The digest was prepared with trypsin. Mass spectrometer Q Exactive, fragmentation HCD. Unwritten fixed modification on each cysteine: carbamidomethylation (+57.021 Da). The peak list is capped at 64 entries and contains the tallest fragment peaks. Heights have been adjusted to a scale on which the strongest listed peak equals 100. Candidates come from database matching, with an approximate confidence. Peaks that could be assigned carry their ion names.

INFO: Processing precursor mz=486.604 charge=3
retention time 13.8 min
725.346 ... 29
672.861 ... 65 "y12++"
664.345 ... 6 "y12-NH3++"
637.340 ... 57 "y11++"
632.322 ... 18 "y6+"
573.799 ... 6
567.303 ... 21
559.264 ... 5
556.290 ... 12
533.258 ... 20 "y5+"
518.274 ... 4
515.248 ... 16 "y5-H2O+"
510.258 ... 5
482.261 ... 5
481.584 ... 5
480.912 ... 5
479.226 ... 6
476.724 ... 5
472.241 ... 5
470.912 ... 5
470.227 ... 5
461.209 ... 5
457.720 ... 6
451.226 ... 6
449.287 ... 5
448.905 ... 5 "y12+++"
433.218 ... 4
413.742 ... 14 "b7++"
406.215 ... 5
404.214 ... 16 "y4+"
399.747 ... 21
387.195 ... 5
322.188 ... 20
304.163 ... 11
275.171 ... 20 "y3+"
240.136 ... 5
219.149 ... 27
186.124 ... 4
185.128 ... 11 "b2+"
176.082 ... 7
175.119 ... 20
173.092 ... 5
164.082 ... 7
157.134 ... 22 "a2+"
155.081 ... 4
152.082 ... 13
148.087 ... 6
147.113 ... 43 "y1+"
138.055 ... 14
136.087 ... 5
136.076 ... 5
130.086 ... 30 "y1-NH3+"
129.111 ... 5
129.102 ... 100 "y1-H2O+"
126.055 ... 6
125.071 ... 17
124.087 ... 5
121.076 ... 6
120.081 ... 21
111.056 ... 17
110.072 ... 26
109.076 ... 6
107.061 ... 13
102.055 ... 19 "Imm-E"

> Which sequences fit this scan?
LAKREEVVEEGAK
Confidence: 99%